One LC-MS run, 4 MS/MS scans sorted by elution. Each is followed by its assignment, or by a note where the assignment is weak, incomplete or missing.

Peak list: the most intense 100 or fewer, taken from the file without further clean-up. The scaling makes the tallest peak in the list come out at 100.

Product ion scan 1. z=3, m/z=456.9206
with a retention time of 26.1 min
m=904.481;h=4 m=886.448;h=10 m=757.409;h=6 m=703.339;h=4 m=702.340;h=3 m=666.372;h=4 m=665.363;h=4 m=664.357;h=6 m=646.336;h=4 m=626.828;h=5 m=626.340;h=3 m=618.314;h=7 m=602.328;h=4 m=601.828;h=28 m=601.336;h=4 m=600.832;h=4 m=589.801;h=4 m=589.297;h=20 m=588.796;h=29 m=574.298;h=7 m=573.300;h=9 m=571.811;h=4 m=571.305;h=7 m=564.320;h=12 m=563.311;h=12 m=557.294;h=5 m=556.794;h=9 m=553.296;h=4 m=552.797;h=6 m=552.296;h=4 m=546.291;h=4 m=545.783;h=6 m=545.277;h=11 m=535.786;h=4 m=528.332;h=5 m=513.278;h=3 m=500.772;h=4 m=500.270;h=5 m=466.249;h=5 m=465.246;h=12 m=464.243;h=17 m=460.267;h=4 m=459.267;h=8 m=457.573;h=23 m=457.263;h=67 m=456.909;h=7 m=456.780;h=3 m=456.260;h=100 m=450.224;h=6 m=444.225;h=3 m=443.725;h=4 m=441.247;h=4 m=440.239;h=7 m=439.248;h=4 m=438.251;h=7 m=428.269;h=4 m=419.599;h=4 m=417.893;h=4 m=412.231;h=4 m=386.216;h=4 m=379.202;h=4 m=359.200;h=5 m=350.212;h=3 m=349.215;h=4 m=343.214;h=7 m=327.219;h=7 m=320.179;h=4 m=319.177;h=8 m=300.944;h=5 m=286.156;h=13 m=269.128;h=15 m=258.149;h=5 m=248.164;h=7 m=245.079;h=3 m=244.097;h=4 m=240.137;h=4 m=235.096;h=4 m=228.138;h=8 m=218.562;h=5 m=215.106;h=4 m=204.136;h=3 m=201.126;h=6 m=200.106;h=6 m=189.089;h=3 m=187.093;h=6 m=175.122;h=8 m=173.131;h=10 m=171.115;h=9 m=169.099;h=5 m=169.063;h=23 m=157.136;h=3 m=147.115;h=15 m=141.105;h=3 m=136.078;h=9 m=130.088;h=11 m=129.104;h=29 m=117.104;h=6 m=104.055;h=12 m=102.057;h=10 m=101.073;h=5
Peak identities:
  175.122 y(1) +R
  343.214 y(3) +PA
  528.332 y(4) +K(+57.02)
  757.409 y(6) +ND
  379.202 y(6)++
  886.448 y(7) +E
  443.725 y(7)++
  500.270 y(8)++ +L
  535.786 y(9)++ +A
  571.305 y(10)++ +A
  228.138 b(2) +VQ
  626.340 y(5)-NH3
  626.828 y(11)-NH3++
  101.073 Imm-Q
  102.057 Imm-E
  444.225 y(7)++ M+1
  500.772 y(8)++ M+1
  571.811 y(10)++ M+1
What it could be:
  VQAALENDK(+57.02)PAR [leaning, 75%]

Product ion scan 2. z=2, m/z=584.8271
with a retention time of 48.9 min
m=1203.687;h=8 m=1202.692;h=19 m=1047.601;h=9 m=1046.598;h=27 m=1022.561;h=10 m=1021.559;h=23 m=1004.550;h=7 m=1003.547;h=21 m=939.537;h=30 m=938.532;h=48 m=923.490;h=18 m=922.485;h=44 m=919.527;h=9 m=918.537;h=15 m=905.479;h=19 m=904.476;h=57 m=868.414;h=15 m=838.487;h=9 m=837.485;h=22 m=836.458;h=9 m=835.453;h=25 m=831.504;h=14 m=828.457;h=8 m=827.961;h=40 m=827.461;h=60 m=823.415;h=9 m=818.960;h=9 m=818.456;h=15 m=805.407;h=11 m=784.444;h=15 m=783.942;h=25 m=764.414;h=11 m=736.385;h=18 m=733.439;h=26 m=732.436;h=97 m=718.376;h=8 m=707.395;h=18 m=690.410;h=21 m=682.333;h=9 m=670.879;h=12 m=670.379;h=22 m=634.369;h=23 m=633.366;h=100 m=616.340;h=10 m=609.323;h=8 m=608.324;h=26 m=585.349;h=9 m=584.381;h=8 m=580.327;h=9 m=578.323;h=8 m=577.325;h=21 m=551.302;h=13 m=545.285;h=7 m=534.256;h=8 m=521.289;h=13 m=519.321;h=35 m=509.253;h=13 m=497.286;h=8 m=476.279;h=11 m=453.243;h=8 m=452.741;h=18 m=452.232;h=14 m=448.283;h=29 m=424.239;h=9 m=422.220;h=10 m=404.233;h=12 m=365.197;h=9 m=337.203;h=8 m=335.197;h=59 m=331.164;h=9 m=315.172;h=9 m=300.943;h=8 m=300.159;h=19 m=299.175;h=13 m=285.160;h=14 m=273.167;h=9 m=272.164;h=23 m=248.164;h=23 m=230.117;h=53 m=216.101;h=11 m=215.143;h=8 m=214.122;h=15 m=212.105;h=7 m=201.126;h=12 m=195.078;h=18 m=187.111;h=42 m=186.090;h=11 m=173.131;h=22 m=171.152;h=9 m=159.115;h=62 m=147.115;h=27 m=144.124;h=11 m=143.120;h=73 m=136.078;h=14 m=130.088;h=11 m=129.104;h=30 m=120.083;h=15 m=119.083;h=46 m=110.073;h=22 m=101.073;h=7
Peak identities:
  147.115 y(1) +K
  476.279 y(4) +SLE
  577.325 y(5) +T
  690.410 y(6) +L
  837.485 y(7) +F
  938.532 y(8) +T
  230.117 b(2) +TQ
  331.164 b(3) +T
  129.104 y(1)-H2O
  130.088 y(1)-NH3
  212.105 b(2)-H2O
  101.073 Imm-Q
  120.083 Imm-F
  578.323 y(5) M+1
  838.487 y(7) M+1
  939.537 y(8) M+1
What it could be:
  TQTFLTSLEK picked at isotope +1 [fairly confident, 90%]

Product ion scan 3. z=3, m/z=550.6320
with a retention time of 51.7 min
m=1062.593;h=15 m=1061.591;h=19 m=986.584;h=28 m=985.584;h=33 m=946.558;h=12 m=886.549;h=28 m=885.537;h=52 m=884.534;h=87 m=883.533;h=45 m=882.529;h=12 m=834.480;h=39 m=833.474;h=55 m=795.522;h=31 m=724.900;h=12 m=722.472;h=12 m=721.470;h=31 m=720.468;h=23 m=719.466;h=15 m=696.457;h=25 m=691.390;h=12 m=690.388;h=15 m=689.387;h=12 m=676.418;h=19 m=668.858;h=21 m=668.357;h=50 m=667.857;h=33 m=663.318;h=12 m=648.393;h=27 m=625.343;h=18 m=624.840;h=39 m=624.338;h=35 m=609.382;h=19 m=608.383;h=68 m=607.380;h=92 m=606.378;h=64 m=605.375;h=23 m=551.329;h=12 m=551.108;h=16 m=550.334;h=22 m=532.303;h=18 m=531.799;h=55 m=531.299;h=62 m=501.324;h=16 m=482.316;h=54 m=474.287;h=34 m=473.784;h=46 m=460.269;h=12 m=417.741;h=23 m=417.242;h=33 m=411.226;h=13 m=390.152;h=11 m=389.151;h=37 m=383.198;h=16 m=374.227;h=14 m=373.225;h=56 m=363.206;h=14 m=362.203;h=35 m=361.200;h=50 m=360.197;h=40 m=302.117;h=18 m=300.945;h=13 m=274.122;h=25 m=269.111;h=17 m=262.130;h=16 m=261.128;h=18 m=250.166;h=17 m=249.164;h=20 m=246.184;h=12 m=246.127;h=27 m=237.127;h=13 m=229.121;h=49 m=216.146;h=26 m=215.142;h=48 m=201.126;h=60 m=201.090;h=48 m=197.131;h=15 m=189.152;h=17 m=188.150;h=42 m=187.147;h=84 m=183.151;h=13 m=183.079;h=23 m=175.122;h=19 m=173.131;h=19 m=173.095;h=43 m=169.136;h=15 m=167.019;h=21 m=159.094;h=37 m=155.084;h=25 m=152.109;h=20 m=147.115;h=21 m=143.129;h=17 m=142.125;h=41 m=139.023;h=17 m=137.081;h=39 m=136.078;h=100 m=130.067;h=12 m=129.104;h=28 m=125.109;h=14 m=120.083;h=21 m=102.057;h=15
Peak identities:
  175.122 y(1) +R
  373.225 y(3) +PT
  501.324 y(4) +K
  648.393 y(5) +F
  833.474 y(7) +GQ
  417.242 y(7)++
  946.558 y(8) +I
  473.784 y(8)++
  1061.591 y(9) +D
  531.299 y(9)++
  624.338 y(10)++ +W
  667.857 y(11)++ +S
  201.090 b(2) +EA
  183.079 b(2)-H2O
  383.198 b(4)-H2O
  102.057 a(1)
  173.095 a(2)
  389.151 SWD internal
  120.083 Imm-F
  159.094 Imm-W
  374.227 y(3) M+1
  390.152 SWD internal M+1
  417.741 y(7)++ M+1
  474.287 y(8)++ M+1
  531.799 y(9)++ M+1
  532.303 y(9)++ M+2
  624.840 y(10)++ M+1
  625.343 y(10)++ M+2
  668.357 y(11)++ M+1
  668.858 y(11)++ M+2
  834.480 y(7) M+1
  1062.593 y(9) M+1
What it could be:
  EALSWDIGQFKPTR picked at isotope +2 [confident, 99%]

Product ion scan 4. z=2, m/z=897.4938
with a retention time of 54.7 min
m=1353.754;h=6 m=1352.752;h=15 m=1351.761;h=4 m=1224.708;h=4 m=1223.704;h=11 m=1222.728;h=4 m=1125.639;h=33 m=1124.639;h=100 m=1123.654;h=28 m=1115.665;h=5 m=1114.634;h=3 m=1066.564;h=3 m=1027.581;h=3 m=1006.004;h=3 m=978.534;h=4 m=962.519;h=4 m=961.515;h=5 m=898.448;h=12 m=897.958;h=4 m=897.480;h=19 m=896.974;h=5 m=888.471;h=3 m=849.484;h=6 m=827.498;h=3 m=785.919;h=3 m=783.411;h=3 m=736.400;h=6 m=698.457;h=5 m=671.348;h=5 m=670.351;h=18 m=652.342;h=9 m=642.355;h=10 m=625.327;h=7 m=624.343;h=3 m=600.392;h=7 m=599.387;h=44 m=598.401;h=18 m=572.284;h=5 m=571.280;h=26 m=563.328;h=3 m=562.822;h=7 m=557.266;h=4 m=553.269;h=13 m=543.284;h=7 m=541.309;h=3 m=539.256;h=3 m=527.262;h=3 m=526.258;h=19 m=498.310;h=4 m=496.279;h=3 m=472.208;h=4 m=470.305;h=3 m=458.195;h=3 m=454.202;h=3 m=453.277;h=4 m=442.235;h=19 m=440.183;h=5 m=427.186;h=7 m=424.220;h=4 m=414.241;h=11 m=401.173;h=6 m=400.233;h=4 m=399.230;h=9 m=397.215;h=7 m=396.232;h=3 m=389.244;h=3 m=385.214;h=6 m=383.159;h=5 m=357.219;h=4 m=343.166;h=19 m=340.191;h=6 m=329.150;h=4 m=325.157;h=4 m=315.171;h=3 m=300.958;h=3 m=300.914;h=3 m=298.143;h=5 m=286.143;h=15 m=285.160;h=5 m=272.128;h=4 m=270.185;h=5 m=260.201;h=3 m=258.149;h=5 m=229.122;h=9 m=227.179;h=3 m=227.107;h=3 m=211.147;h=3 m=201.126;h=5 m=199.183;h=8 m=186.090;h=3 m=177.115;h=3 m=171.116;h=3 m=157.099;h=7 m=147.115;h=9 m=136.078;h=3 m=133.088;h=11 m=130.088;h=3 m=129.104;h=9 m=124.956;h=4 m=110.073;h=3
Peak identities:
  147.115 y(1) +K
  389.244 y(3) +IQ(+0.98)
  599.387 y(5) +PI
  698.457 y(6) +V
  827.498 y(7) +E
  1027.581 y(9) +AE
  1124.639 y(10) +P
  562.822 y(10)++
  1223.704 y(11) +V
  1352.752 y(12) +E
  286.143 b(3) +GDL
  343.166 b(4) +G
  442.235 b(5) +V
  571.280 b(6) +E
  670.351 b(7) +V
  129.104 y(1)-H2O
  130.088 y(1)-NH3
  325.157 b(4)-H2O
  424.220 b(5)-H2O
  553.269 b(6)-H2O
  652.342 b(7)-H2O
  258.149 a(3)
  315.171 a(4)
  414.241 a(5)
  543.284 a(6)
  642.355 a(7)
  157.099 GV internal
  171.116 LG internal
  199.183 II-CO internal
  201.126 DL-CO internal
  211.147 PI internal
  227.179 II internal
  229.122 DL internal
  270.185 LGV internal
  298.143 PAE internal
  385.214 DLGV internal
  397.215 EVPA internal
  399.230 LGVE internal
  427.186 PAEE internal
  453.277 PIIQ(+0.98) internal
  526.258 PAEEV internal
  400.233 LGVE internal M+1
  527.262 PAEEV internal M+1
  563.328 y(10)++ M+1
  572.284 b(6) M+1
  600.392 y(5) M+1
  671.348 b(7) M+1
  1125.639 y(10) M+1
  1224.708 y(11) M+1
  1353.754 y(12) M+1
What it could be:
  GDLGVEVPAEEVPIIQ(+0.98)K [confident, 99%]

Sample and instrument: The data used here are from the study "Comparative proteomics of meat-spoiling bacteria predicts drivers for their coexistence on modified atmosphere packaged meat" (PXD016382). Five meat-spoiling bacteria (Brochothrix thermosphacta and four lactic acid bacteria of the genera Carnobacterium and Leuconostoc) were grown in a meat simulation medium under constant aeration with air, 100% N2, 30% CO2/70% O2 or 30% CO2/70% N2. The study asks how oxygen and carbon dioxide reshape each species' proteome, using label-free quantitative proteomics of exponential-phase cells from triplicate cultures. Recorded for this sample: material: bacterial cells; medium: meat simulation medium; time: exponential growth phase. The digest was prepared with trypsin. The spectra come from Q Exactive HF-X, and fragmentation was by HCD.